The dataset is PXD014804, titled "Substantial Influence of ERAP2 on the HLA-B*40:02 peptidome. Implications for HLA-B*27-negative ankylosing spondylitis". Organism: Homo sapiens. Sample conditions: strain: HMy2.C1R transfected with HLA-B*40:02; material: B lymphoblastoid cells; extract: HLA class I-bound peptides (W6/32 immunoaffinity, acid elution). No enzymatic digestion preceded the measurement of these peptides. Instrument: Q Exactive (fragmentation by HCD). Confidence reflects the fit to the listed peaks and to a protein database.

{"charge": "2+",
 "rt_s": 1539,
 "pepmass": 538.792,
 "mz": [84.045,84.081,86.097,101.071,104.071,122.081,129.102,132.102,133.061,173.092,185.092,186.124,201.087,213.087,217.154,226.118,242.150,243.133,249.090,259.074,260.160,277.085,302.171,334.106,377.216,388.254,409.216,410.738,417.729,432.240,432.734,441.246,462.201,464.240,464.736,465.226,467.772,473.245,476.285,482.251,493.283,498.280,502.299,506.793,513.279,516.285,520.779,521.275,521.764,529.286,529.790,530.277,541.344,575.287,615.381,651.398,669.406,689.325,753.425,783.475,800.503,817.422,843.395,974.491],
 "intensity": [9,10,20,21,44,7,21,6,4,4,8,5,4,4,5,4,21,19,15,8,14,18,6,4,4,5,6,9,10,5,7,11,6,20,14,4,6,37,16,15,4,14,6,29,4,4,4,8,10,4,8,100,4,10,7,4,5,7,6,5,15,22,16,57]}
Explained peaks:
132.10: y1 +L
260.16: y2 +Q
388.25: y3 +K
502.30: y4 +N
615.38: y5 +I
800.50: y7 +GK
277.09: b2 +M[Oxidation]E
334.11: b3 +G
462.20: b4 +K
575.29: b5 +I
689.33: b6 +N
817.42: b7 +K
409.22: b7^2
473.25: b8^2 +Q
242.15: y2-H2O
243.13: y2-NH3
783.48: y7-NH3
213.09: b2-CH4SO
259.07: b2-H2O
753.43: b7-CH4SO
464.24: b8-H2O^2
464.74: b8-NH3^2
249.09: a2
506.79: parent-CH4SO^2
529.79: parent-H2O^2
530.28: parent-NH3^2
186.12: internal GK
84.05: immonium E-H2O
84.08: immonium K-NH3
86.10: immonium L/I
101.07: immonium Q
Leading candidate: M[Oxidation]EGKINKQL
How sure: 99%
Modifications: oxidation on M1; Cleavages seen: 7 of 8; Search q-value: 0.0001; Protein match: Nucleolar protein 58 (NOP58, Q9Y2X3); Location: 64-72; Order not fixed by the main ion series: M1-E2